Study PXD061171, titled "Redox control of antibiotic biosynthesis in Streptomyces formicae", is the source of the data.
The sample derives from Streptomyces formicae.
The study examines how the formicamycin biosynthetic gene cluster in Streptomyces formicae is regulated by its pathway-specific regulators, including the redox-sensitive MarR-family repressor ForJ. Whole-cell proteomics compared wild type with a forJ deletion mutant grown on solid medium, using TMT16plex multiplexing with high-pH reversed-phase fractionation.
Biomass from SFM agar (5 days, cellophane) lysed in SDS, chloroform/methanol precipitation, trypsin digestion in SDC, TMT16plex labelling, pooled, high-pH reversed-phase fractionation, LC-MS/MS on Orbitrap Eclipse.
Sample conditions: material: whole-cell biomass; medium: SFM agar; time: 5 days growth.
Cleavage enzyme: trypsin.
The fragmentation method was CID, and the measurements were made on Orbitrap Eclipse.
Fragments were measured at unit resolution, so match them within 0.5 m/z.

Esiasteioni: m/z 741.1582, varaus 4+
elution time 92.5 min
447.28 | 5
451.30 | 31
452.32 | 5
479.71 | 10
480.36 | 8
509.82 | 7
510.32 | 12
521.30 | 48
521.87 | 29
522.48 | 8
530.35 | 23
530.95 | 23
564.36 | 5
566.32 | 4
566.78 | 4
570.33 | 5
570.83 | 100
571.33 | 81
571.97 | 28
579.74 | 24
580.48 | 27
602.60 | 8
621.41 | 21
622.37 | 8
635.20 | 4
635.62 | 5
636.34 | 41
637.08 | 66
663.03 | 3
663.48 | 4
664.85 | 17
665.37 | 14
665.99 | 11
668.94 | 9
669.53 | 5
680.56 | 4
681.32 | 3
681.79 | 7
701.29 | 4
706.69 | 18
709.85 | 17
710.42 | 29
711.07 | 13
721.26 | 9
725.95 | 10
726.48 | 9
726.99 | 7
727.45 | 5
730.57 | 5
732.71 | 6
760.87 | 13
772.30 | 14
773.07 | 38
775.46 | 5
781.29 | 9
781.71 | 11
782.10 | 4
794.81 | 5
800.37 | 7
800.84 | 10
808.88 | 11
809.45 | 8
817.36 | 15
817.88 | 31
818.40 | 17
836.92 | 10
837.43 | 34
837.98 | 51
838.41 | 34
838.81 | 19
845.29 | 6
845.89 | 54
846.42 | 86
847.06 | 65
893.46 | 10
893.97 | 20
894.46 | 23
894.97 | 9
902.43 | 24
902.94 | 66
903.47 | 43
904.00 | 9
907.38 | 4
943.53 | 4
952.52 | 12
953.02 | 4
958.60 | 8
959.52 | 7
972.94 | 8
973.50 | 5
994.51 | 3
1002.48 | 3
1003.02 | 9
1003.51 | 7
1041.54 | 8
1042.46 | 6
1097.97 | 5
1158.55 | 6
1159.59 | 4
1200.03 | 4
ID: [TMTpro]-AAPDADITVIGNTGDDIHLFGLK[TMTpro]
Posterior probability: 99%
PTMs: a TMTpro tag on the N-terminus and a TMTpro tag on K23
Calculated mass: 2960.6104 Da
Bond coverage: 12 of 22
Protein: Phosphoenolpyruvate transferase (fbiA, A0A291Q951)
Residues: 26-48
Species: Streptomyces formicae
Fragment ions:
846.42	y13++
902.94	y14++
817.88	y12++
451.30	y1+
621.41	y3+
706.69	y17+++
664.85	b11++
760.87	y11++
952.52	y15++
1003.02	y16++
668.94	y16+++
958.60	b7+
622.37	y3+ 13C
845.29	b6+
1158.55	b9+
452.32	y1+ 13C
447.28	b2+
564.36	y2+
730.57	b5+
1159.59	b9+ 13C